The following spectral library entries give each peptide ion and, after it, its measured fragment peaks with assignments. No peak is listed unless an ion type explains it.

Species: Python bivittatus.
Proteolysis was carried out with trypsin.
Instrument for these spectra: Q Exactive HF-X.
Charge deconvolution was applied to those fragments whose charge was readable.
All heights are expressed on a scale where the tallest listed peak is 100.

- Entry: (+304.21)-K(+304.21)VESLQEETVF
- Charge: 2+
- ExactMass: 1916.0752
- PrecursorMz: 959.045
(120.081 | 3.5) immonium F;
(166.086 | 2.5) y1;
(173.128 | 8.3) internal SL-CO;
(201.123 | 6.4) internal SL;
(265.155 | 3.4) y2;
(305.214 | 8.8) tag ion;
(737.516 | 14.0) b1;
(836.585 | 10.5) b2;
(965.627 | 21.2) b3;
(1024.663 | 2.7) a4;
(1052.659 | 23.5) b4;
(1137.750 | 11.9) a5;
(1147.732 | 4.2) b5-H2O;
(1165.742 | 28.1) b5;
(1265.806 | 9.5) a6;
(1293.802 | 56.0) b6;
(1394.849 | 10.0) a7;
(1405.829 | 2.7) b7-NH3;
(1422.844 | 61.5) b7;
(1551.886 | 100.0) b8;
(1624.939 | 13.3) a9;
(1634.923 | 92.7) b9-H2O;
(1652.934 | 60.4) b9;
(1733.991 | 13.4) b10-H2O;
(1752.001 | 7.6) b10
Match confidence: 0.99

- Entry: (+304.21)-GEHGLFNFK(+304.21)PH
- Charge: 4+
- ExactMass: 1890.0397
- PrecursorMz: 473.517
(110.072 | 77.1) immonium H;
(120.081 | 33.1) immonium F;
(156.077 | 100.0) y1;
(235.119 | 19.1) y2-H2O;
(253.130 | 18.1) y2;
(262.119 | 3.2) internal FN;
(305.215 | 23.0) tag ion;
(362.237 | 4.0) b1;
(463.283 | 5.4) a2;
(491.279 | 19.6) b2;
(530.363 | 2.0) internal K(+304.21)P;
(580.378 | 2.0) internal FK(+304.21);
(600.343 | 6.9) a3;
(610.327 | 1.4) b3-H2O;
(628.337 | 25.4) b3;
(657.363 | 2.4) a4;
(685.359 | 47.1) b4;
(694.421 | 2.8) internal NFK(+304.21);
(770.448 | 9.5) a5;
(798.443 | 16.4) b5;
(841.490 | 2.5) internal FNFK(+304.21);
(945.512 | 4.9) b6;
(1031.560 | 1.9) a7;
(1059.553 | 11.2) b7;
(1206.625 | 1.7) b8
Match confidence: 0.99

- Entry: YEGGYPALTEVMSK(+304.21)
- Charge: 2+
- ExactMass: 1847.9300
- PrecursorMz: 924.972
(136.076 | 65.5) immonium Y;
(141.102 | 7.9) internal PA-CO;
(169.097 | 35.6) internal PA;
(231.097 | 4.3) internal TE;
(244.093 | 6.7) internal EGG;
(265.118 | 14.4) a2;
(278.114 | 6.6) internal GGY;
(282.182 | 25.9) internal PAL;
(293.113 | 19.1) b2;
(305.215 | 25.1) tag ion;
(330.165 | 4.4) internal TEV;
(332.161 | 4.9) internal YPA;
(350.135 | 5.1) b3;
(379.162 | 15.0) a4;
(383.229 | 11.1) internal PALT;
(407.156 | 19.6) b4;
(451.320 | 76.6) y1;
(512.272 | 21.6) internal PALTE;
(538.352 | 79.8) y2;
(611.340 | 12.1) internal PALTEV;
(669.393 | 100.0) y3;
(738.306 | 3.1) b7;
(768.462 | 59.6) y4;
(897.505 | 40.9) y5;
(980.541 | 3.9) y6-H2O;
(998.551 | 81.1) y6;
(1111.637 | 24.3) y7;
(1182.669 | 11.3) y8;
(1261.711 | 6.2) y9-H2O;
(1279.725 | 75.0) y9
Match confidence: 0.99